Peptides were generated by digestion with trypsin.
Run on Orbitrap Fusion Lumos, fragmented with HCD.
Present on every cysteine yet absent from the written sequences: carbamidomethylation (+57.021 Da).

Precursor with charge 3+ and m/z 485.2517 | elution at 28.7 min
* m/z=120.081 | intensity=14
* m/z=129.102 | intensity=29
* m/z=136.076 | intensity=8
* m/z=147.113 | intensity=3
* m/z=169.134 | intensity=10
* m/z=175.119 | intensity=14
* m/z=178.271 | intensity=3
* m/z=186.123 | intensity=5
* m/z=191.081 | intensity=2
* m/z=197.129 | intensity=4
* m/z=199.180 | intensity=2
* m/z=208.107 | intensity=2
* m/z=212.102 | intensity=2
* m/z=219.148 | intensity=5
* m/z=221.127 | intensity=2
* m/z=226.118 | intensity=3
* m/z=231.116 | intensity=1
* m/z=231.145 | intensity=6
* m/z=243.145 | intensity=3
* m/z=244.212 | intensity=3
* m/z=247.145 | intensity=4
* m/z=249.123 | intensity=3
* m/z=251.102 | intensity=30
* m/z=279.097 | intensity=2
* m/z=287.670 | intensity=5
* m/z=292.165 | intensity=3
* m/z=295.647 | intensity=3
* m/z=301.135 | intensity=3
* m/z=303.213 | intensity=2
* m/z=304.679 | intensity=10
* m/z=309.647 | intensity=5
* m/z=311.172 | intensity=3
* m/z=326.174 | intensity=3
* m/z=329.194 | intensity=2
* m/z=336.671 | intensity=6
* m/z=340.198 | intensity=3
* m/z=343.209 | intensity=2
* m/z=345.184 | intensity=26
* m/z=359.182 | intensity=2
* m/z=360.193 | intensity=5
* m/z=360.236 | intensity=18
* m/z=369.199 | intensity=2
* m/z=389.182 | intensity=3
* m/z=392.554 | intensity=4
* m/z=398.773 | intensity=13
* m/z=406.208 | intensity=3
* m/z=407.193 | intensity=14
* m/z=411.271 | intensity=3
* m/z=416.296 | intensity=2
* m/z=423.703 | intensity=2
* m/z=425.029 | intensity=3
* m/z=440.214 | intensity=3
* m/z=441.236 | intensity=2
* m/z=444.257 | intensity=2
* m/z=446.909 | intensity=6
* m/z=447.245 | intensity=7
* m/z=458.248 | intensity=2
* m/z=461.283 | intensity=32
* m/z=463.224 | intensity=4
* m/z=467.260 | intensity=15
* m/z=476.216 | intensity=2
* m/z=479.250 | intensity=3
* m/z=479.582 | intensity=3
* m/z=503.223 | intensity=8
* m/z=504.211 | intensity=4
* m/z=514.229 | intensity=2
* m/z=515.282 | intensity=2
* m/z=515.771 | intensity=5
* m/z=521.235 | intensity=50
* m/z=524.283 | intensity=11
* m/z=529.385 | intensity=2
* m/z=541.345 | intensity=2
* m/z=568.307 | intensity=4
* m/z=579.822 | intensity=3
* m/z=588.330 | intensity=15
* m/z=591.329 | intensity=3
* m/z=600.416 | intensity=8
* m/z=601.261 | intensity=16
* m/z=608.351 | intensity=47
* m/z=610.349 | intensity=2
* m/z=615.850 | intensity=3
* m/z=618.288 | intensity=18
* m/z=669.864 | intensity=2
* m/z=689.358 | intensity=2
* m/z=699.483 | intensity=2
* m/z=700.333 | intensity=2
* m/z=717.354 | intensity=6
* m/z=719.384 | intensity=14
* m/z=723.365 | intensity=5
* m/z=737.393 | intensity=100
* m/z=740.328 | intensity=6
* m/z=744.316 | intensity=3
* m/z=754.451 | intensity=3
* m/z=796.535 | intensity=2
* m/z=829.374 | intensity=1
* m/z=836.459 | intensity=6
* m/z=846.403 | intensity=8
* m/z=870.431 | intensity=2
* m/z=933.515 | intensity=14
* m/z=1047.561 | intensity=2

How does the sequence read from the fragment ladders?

Since the precursor at m/z 485.2517 has charge 3+, its neutral mass is 1452.733 Da.

y ladder (C-terminus first), start = water + proton (19.018):
y1 175.119: +156.101 = R
y2 303.213: +128.094 = K
y3 360.236: +57.023 = G
y4 461.283: +101.047 = T
y5 608.351: +147.068 = F
y6 737.393: +129.042 = E
y7 836.459: +99.066 = V
y8 933.515: +97.056 = P
y9 1047.561: +114.046 = N
From the final y ion to the full peptide (MH+): 406.18 = an unresolved gap

From the N-terminus, the b series, with one proton (1.007) as its origin:
b2 279.097: +278.090 = a mass that would fit D + Y, or F + M, or M + M(+15.99)
b3 407.193: +128.096 = K
b4 521.235: +114.042 = N
b5 618.288: +97.053 = P
b6 717.354: +99.066 = V
b7 846.403: +129.049 = E

Together the steps give [gap 278.090]KNPVEFTGKR, with each open stretch written as its mass.

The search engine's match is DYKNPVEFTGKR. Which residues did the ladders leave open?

The gap of 278.090 is DY, calculated 278.090.
The whole peptide comes to 1452.736 Da, against 1452.733 measured.

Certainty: 99%
Explained peaks:
y1 175.119
y2 303.213
y3 360.236
y4 461.283
y4(2+) 231.145
y5 608.351
y5(2+) 304.679
y6 737.393
y6(2+) 369.199
y7 836.459
y8 933.515
y8(2+) 467.260
y9 1047.561
y9(2+) 524.283
y10(2+) 588.330
y10(3+) 392.554
y11(2+) 669.864
y11(3+) 446.909
b2 279.097
b3 407.193
b4 521.235
b5 618.288
b5(2+) 309.647
b6 717.354
b6(2+) 359.182
b7 846.403
b7(2+) 423.703
y3-17 343.209
y4-17 444.257
y5-17 591.329
y6-18 719.384
y6-18(2+) 360.193
y9-18(2+) 515.282
y9-17(2+) 515.771
y10-17(2+) 579.822
b3-18 389.182
b4-18 503.223
b4-17 504.211
b5-17 601.261
b5-17(2+) 301.135
b6-17 700.333
b7-17 829.374
a2 251.102
a6 689.358
prec-18(3+) 479.250
prec-17(3+) 479.582
int. PV-28 169.134
int. GK 186.123
int. PV 197.129
int. NP 212.102
int. FT-28 221.127
int. KN 243.145
int. FT 249.123
int. YK 292.165
int. NPV 311.172
int. KNP 340.198
int. YKN 406.208
F immonium 120.081
Y immonium 136.076
y11(3+)+i 447.245
Apparently also in the isolation window: GDPVAILKR/2 at m/z 484.80, with y3 416.296, b5 440.214, y4 529.385, y5 600.416, y6 699.483, y7 796.535